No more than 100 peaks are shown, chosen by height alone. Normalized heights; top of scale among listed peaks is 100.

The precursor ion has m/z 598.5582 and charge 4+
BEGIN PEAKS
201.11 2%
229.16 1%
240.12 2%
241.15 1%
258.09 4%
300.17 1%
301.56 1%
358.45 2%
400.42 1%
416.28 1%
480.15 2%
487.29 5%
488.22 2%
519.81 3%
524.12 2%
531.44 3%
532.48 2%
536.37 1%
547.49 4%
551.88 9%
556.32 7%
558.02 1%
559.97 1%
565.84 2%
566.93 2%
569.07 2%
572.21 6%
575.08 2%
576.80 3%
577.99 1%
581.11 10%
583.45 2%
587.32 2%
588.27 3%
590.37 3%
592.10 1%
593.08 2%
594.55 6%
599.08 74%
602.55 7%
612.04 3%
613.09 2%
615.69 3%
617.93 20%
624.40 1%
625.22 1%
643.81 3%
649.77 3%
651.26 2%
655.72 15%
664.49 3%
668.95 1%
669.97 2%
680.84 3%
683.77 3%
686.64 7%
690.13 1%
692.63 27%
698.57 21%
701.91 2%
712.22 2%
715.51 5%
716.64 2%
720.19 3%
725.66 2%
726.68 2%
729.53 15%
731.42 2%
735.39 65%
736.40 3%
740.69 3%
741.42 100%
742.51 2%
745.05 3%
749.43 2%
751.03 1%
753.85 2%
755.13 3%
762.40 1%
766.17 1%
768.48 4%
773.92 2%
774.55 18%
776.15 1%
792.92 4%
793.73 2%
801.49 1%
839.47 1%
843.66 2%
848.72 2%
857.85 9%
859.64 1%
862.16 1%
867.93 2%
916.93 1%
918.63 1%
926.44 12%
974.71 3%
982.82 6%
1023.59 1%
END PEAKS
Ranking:
#1 AVEQLHEEQEHSMKIDALRK - 99%
Modifications: none; Error: +1.0 ppm; Share of listed intensity explained: 45%; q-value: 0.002; Protein's organism: Caenorhabditis elegans; Residues the ladder does not order: A1-V2, E3-L5, E8-Q9, E10-S12, A17-K20
Matched peaks: 741.42 y18+++, 735.39 y18-H2O+++, 617.93 y15+++, 774.55 y19+++ or b13++, 655.72 y16+++ or y11-H2O++, 926.44 y15++, 857.85 y14++, 602.55 y5, 715.51 y6, 487.29 y4, 792.92 y13++, 664.49 y11++, 974.71 y8, 843.66 y7, 716.64 y6 13C, 488.22 y4 13C

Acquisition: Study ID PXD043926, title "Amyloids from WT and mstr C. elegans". The sample originates from Caenorhabditis elegans. Sample details: strain: N2; genotype: wild type; material: whole worms; time: young adult; extract: amyloid enrichment (water-recovered, NaCl-precipitated insoluble fraction). Protease used: trypsin. Spectra were acquired by HCD fragmentation; the instrument was Orbitrap Fusion Lumos. The fragment scans are low resolution (about ±0.5 m/z).